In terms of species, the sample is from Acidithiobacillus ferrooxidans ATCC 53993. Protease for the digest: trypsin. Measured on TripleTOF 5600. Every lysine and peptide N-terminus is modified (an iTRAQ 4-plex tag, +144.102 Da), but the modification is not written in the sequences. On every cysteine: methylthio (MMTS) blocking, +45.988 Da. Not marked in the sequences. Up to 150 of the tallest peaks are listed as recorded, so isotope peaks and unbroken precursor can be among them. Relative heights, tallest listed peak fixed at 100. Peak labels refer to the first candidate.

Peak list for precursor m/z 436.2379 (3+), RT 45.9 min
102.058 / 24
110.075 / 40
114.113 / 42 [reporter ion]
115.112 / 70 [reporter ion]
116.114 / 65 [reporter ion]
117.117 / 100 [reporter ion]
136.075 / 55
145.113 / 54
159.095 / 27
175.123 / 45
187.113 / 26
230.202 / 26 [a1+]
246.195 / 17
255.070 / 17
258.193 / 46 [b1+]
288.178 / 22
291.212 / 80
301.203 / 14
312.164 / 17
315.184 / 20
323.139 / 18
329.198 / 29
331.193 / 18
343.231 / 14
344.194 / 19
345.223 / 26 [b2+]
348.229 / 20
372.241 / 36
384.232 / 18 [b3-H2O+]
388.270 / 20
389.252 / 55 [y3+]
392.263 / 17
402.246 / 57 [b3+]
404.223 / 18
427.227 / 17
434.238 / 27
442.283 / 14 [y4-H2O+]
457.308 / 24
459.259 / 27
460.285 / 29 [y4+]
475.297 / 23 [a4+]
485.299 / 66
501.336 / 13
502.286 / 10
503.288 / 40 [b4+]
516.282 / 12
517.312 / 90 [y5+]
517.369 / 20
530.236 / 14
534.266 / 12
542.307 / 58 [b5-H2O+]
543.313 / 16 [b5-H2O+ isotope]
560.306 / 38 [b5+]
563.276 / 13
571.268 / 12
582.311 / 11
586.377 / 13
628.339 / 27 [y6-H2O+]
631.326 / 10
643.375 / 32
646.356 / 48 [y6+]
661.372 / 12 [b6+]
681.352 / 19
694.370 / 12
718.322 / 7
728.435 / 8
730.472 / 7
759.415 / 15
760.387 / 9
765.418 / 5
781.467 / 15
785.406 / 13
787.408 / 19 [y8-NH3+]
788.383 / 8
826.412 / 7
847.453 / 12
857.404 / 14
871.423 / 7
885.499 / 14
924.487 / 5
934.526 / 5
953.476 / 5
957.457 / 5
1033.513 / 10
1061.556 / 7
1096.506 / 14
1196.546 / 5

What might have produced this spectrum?
LSGTGTEGATLR
Confidence: confident

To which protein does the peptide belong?
phosphoglucomutase (alpha-D-glucose-1,6-bisphosphate-dependent) (DN052_14245, Q5U754), residues 485 to 496.

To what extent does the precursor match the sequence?
The calculated m/z equals 436.2410; accordingly, the error equals -7.0 ppm.

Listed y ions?
y3, y4, y5 and y6.